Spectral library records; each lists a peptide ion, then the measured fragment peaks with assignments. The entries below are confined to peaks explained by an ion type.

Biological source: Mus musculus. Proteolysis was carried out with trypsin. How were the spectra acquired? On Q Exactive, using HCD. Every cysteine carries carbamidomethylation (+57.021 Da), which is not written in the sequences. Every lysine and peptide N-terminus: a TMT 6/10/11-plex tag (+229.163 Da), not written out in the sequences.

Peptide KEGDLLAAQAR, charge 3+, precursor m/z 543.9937
101.071 14 (Imm-Q), 112.087 8 (Imm-R-NH3), 158.092 19 (y1-NH3), 175.119 50 (y1), 200.102 7 (AQ internal)
229.129 7 (y2-NH3), 230.170 45 (whole tag), 246.155 6 (y2), 271.139 4 (AAQ internal), 294.217 4 (b1++)
358.737 9 (b2++), 444.762 100 (b4++), 501.301 31 (b5++), 516.287 19 (y5), 537.989 5 (precursor-H2O+++)
557.846 41 (b6++), 593.364 45 (b7++), 628.882 14 (b8++), 629.374 15 (y6), 692.912 6 (b9++)
742.455 35 (y7), 857.480 4 (y8), 888.518 4 (b4), 914.504 10 (y9), 1043.544 10 (y10)
Posterior probability: 99%

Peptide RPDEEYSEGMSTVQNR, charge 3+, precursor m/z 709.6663
102.055 40 (Imm-E), 104.053 26 (Imm-M), 136.075 63 (Imm-Y), 158.092 20 (y1-NH3), 175.119 62 (y1)
230.170 77 (whole tag), 272.135 15 (y2-NH3), 299.678 100 (b3++), 364.199 20 (b4++), 428.721 41 (b5++)
510.251 15 (b6++), 516.287 20 (y4), 544.762 16 (b7-H2O++), 553.768 22 (b7++), 598.351 17 (b3)
617.334 20 (y5), 618.291 18 (b8++), 646.800 36 (b9++), 704.367 59 (y6), 746.831 15 (b11-H2O++)
835.407 14 (y7), 839.407 21 (b5-NH3), 892.429 57 (y8), 1021.471 17 (y9), 1108.503 25 (y10)
Posterior probability: 99%

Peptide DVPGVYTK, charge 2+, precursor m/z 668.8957
136.075 9 (Imm-Y), 155.081 8 (PG internal), 230.170 100 (whole tag), 254.149 7 (VPG internal), 345.196 98 (b1)
376.275 41 (y1), 416.270 35 (a2), 444.265 37 (b2), 477.322 17 (y2), 598.340 8 (b4)
640.386 18 (y3), 697.407 8 (b5), 739.461 3 (y4), 796.475 8 (y5), 860.470 5 (b6)
893.527 52 (y6), 992.595 9 (y7)
Posterior probability: 99%

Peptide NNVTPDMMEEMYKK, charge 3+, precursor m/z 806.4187
104.053 18 (Imm-M), 136.075 6 (Imm-Y), 186.123 5 (NV-CO internal), 213.086 16 (PD internal), 214.118 4 (NV internal)
230.169 100 (whole tag), 316.217 8 (a1), 344.126 8 (PDM internal), 344.212 25 (b1), 367.269 4 (y2++)
376.274 30 (y1), 430.259 12 (a2), 448.800 8 (y3++), 458.254 46 (b2), 514.320 17 (y4++)
529.328 24 (a3), 557.322 40 (b3), 578.842 12 (y5++), 630.375 6 (a4), 640.359 4 (b4-H2O)
641.343 4 (b4-NH3), 643.362 6 (y6++), 658.369 46 (b4), 708.882 5 (y7++), 733.530 12 (y2)
774.402 23 (y8++), 800.413 5 (precursor-H2O+++), 800.743 11 (precursor-NH3+++), 870.446 30 (b6), 880.442 26 (y10++)
896.593 13 (y3), 930.965 11 (y11++), 1001.484 11 (b7), 1027.633 10 (y4), 1156.675 7 (y5)
1261.562 4 (b9), 1285.717 7 (y6), 1416.761 5 (y7), 1759.877 12 (y10)
Posterior probability: 99%